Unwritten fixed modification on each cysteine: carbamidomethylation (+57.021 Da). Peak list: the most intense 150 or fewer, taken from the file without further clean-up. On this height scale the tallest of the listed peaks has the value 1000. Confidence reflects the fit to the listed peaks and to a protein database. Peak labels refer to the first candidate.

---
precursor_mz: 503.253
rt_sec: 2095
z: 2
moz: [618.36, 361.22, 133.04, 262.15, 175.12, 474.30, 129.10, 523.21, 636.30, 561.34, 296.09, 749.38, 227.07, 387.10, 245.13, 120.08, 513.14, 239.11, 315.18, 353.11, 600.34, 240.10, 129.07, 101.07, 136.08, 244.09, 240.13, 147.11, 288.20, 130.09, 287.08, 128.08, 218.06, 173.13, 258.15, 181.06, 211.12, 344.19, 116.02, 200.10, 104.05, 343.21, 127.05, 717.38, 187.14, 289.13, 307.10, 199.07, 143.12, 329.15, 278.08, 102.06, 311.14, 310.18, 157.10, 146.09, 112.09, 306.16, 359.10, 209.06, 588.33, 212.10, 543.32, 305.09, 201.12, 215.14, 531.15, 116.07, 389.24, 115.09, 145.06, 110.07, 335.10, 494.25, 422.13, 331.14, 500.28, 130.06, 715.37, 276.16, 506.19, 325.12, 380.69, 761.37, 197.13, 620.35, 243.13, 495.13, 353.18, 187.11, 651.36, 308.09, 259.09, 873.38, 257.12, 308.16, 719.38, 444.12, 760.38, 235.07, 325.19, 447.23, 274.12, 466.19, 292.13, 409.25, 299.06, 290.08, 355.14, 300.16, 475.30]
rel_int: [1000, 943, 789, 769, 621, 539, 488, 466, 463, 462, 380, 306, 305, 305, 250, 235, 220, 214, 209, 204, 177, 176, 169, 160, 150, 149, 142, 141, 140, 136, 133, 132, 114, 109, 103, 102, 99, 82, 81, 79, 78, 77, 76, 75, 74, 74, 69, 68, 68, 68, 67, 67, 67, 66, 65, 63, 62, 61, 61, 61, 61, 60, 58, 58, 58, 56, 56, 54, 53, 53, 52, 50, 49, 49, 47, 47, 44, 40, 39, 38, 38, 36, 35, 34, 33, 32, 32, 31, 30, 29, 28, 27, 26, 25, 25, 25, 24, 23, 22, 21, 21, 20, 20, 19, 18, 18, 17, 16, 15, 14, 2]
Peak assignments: 175.12 -> y1 | 306.16 -> y2 | 466.19 -> y3 | 523.21 -> y4 | 636.30 -> y5 | 749.38 -> y6 | 257.12 -> b2 | 289.13 -> y2-NH3 | 506.19 -> y4-NH3 | 239.11 -> b2-H2O | 240.10 -> b2-NH3 | 353.18 -> b3-NH3 | 101.07 -> a1 | 494.25 -> precursor-H2O²⁺ | 104.05 -> imm(M) | 112.09 -> imm(R-NH3) | 133.04 -> imm(C(cam))
Suggested sequence: QQILGCMR
Estimated confidence: very strong
Elemental formula: C40H72N14O12S2
Protein: Glutamine-dependent NAD(+) synthetase (HMPREF9195_01503, A0AA87NR30)
Location: 611-618
Neutral mass: 1004.491 Da
Order not fixed by the main ion series: none

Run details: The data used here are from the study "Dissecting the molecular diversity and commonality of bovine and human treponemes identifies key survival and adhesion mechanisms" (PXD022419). Sample conditions: organism: Treponema sp. T19; material: cell pellet. The peptides result from digestion with trypsin. Tandem mass spectra were obtained on Q Exactive.